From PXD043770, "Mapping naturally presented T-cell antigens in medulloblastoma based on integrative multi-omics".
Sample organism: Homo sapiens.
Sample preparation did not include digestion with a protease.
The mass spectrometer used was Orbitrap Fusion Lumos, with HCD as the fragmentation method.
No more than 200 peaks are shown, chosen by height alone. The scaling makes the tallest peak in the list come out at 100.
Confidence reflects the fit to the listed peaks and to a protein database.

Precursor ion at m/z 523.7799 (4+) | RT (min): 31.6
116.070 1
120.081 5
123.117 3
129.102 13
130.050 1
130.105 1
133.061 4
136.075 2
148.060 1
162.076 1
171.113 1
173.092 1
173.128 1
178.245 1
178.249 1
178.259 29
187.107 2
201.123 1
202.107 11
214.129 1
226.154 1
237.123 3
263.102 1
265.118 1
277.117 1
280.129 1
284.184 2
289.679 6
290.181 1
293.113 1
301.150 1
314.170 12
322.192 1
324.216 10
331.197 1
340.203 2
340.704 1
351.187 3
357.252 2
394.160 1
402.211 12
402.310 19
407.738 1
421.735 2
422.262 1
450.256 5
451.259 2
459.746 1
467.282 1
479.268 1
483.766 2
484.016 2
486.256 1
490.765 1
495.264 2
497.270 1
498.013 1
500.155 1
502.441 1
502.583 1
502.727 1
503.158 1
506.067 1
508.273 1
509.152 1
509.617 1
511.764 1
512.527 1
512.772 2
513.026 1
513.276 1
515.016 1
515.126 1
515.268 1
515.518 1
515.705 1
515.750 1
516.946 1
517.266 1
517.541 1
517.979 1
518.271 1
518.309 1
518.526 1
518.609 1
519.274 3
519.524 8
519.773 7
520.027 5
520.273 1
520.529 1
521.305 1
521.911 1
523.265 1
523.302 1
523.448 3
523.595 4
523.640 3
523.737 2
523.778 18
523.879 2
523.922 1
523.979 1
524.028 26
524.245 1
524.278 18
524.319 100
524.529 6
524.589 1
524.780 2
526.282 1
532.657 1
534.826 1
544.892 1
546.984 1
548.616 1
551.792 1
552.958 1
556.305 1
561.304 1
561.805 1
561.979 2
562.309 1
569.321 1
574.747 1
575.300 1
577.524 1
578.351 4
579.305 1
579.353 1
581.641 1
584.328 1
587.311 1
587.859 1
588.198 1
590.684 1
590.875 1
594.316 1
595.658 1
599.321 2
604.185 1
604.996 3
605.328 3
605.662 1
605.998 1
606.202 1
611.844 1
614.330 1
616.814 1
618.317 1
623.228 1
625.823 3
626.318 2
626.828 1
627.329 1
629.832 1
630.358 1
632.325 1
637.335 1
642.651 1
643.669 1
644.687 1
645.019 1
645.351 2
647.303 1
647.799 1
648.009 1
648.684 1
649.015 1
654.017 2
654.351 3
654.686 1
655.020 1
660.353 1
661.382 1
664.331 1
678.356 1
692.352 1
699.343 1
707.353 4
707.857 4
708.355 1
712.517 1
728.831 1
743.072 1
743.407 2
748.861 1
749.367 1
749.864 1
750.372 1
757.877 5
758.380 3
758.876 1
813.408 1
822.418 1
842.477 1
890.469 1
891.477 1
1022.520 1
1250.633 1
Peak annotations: y1 133.061, y2 280.129, y6 822.418, y8 1022.520, y8^2 511.764, y9^2 561.304, y10 1250.633, y10^2 625.823, y11^2 707.353, y12^2 757.877, b2 214.129, b3 351.187, b4 450.256, b5 578.351, b5^2 289.679, b6^2 340.203, b7^2 421.735, b8^2 486.256, b10^2 579.305, b13^3 519.274, b14^3 561.979, b15^3 604.996, b16^3 654.017, y2-17 263.102, y10-18^2 616.814, y12-17^2 749.367, y13-17^2 813.408, b6-18 661.382, b6-18^2 331.197, a4 422.262, precursor-17^4 519.524, precursor^4 523.778, int TYE 394.160, F immonium 120.081, Y immonium 136.075, b5^2 isotope 290.181, b6^2 isotope 340.704, b4 isotope 451.259, precursor-17^4 isotope 519.773, precursor-17^4 2nd isotope 520.027, precursor-17^4 3rd isotope 520.273, y9^2 isotope 561.805, b14^3 isotope 562.309, b5 isotope 579.353, b15^3 isotope 605.328, b15^3 2nd isotope 605.662, b15^3 3rd isotope 605.998, b16^3 isotope 654.351, b16^3 2nd isotope 654.686, b16^3 3rd isotope 655.020, y11^2 isotope 707.857, y11^2 2nd isotope 708.355, y12-17^2 isotope 749.864, y12-17^2 2nd isotope 750.372, y12^2 isotope 758.380, y12^2 2nd isotope 758.876
Potential peptides:
* GRHVKTYEVSLREKEFN 99%
Theoretical neutral mass: 2091.0861 Da
Precursor mass error: +2.1 ppm
Intensity explained: 26%
Bonds covered: 14 of 16
From protein: DNA damage-binding protein 1 (DDB1, Q16531)
Residues: 187-203
Species: Homo sapiens
Measured neutral mass: 2091.090 Da
Order taken from the database: G1-R2, R12-E13